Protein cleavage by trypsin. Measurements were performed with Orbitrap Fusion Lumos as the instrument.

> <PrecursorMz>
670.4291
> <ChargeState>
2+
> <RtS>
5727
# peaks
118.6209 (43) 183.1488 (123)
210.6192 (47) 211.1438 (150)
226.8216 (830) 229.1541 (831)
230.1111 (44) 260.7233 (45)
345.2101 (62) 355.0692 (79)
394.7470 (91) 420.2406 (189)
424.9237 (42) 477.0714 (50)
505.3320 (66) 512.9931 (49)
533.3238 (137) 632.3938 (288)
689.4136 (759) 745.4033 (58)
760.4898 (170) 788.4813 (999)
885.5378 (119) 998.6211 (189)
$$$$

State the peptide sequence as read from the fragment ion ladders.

Precursor neutral mass is 1338.844 Da (m/z 670.4291, charge state 2+).

b series from the N-terminal end, starting value H+ (1.007):
b1 420.2406: +419.2333 = D with the terminal +304.21
b2 533.3238: +113.0832 = L/I
b3 632.3938: +99.0700 = V
b4 689.4136: +57.0198 = G
b5 788.4813: +99.0677 = V
b6 885.5378: +97.0565 = P
b7 998.6211: +113.0833 = L/I
Remainder from the last b ion to MH+ minus water: 323.22 = an open gap

Sequence with mass gaps: (tmtpro)-DLVGVPL[323.22]. L is written for L/I.

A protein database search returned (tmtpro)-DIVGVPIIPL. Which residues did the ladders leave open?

Gap 323.22 -> IPL (323.221)
Peptide mass: 1338.845 Da (calculated).

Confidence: 99%
Annotation:
- y2, 229.1541
- b1, 420.2406
- b2, 533.3238
- b3, 632.3938
- b4, 689.4136
- b5, 788.4813
- b6, 885.5378
- b7, 998.6211
- y2-18, 211.1438
- a2, 505.3320
- a5, 760.4898